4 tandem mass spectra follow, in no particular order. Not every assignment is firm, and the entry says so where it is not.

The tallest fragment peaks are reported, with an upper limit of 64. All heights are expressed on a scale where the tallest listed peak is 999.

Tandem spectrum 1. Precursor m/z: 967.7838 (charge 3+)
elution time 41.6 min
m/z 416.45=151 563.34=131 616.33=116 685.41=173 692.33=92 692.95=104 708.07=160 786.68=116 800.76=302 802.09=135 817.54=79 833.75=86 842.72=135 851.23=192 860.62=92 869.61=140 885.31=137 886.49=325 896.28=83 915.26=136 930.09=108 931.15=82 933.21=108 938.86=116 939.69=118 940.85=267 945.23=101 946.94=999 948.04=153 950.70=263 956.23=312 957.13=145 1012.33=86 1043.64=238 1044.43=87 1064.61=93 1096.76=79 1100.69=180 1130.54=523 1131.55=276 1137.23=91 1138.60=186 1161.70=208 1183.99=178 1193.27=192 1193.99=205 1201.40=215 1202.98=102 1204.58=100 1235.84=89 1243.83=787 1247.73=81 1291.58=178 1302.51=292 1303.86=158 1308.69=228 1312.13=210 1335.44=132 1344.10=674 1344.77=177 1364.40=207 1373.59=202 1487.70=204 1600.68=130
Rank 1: SQAETGEIKGHYLNATAGTC(+47.98)EEM(+15.99)IKR (55%); else SQAETGEIKGHYLNATAGTC(+47.98)EEM(+15.99)LKR (25%)
What each peak is for the leading candidate:
416.45: y3
563.34: y4
692.33: y5
1130.54: y9
1201.40: y10
1302.51: y11
1373.59: y12
1487.70: y13
1600.68: y14
1043.64: y18²⁺
1193.27: y21²⁺
1344.10: y24²⁺
896.28: y24³⁺
1138.60: b11
708.07: b13²⁺
851.23: b16²⁺
886.49: b17²⁺
915.26: b18²⁺
1364.40: b25²⁺
1096.76: b21-H2O²⁺
800.76: y14²⁺ or b15²⁺
1243.83: y22²⁺ or b23²⁺
1131.55: y9 isotope

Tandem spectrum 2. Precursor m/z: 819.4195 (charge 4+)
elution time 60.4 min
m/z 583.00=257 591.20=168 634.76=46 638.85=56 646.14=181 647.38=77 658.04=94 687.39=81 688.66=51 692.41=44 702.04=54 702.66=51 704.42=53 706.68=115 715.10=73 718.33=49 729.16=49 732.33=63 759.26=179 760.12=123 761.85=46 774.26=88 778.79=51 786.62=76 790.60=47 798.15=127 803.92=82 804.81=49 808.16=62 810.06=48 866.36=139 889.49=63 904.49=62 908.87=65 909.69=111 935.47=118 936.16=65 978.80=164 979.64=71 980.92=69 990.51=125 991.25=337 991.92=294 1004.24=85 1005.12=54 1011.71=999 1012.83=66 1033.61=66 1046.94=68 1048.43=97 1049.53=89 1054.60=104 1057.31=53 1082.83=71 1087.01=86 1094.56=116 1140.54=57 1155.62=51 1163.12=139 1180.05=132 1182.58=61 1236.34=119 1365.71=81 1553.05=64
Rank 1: IQVEHPVTEM(+15.99)IYSVDLIEEQIRVAMGEK via the M+2 peak (95%)
What each peak is:
702.04: y12²⁺
990.51: y17²⁺
935.47: y24³⁺
704.42: b6
904.49: b8
1033.61: b9
591.20: b10²⁺
936.16: b16²⁺
1057.31: b18²⁺
687.39: b6-NH3

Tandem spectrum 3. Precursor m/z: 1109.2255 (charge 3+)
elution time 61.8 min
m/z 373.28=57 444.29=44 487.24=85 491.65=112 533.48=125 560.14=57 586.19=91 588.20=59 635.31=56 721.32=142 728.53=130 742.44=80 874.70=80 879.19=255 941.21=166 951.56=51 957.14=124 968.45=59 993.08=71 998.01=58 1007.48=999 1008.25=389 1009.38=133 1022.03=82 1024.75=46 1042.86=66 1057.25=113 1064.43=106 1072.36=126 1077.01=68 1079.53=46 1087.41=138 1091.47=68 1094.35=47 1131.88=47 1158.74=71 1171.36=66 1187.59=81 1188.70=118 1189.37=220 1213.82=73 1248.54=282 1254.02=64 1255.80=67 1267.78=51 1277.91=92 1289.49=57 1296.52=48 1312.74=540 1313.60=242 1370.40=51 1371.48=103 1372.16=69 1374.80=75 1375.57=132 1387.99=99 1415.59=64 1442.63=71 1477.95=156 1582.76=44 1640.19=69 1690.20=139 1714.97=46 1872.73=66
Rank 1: M(+15.99)DSHVYSDYVVPPSYDSLLGKLIVWAPTR via the M+1 peak (90%)
What each peak is:
373.28: y3
444.29: y4
1254.02: y11
1007.48: y18²⁺
1187.59: y21²⁺
1370.40: y24²⁺
487.24: b4
586.19: b5
951.56: b8
1312.74: b11
879.19: b15²⁺
1714.97: y15-NH3
998.01: y18-H2O²⁺
721.32: a6
1313.60: b11 isotope

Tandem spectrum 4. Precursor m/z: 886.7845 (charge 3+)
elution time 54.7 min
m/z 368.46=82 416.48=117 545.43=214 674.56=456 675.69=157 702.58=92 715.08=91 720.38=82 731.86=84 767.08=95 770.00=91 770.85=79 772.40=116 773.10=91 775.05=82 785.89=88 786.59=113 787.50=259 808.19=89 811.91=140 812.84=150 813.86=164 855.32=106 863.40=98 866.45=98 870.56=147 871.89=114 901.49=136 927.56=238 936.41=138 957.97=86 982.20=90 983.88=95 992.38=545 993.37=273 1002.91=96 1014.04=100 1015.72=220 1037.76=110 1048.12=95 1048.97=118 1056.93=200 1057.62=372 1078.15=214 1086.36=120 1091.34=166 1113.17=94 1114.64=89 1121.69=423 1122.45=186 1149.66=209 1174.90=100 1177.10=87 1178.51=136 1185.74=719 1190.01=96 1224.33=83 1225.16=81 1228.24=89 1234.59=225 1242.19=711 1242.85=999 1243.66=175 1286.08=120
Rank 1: IQVEHPVTEM(+15.99)IYSVDLIEEQIR via the M+1 peak (80%); else IQ(+0.98)VEHPVTEM(+15.99)IYSVDLIEEQIR (10%)
What each peak is for the leading candidate:
416.48: y3
545.43: y4
674.56: y5
787.50: y6
1015.72: y8
1114.64: y9
772.40: b13²⁺
936.41: b16²⁺
992.38: b17²⁺
1121.69: b19²⁺
1185.74: b20²⁺
1242.19: b21²⁺
786.59: b7-NH3
675.69: y5 isotope

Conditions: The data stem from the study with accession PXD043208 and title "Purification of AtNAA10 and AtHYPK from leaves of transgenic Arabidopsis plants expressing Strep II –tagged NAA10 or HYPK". Source species: Arabidopsis thaliana. Proteins were digested with trypsin. Instrument: Q Exactive HF, CID. Expect fragment mass errors of up to 0.5 m/z.